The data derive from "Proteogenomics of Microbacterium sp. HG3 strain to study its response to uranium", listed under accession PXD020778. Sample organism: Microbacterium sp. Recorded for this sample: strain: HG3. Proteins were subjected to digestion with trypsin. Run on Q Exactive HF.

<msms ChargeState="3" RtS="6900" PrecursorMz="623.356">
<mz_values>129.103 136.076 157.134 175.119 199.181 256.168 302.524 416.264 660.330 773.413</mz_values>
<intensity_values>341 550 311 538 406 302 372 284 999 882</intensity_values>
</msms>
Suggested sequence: AALAAGLITDVVLDEGLAR (0.90)
Modifications: none
Elemental formula: C82H142N22O27
Monoisotopic mass: 1867.0415 Da
Intensity explained: 60%
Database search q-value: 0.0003
Neutral mass: 1867.046 Da
Order taken from the database: A1-L3, A4-V12, D14-E15, G16-A18
Identified fragments: 660.330 -> y6, 773.413 -> y7, 175.119 -> y1, 256.168 -> b3, 416.264 -> y4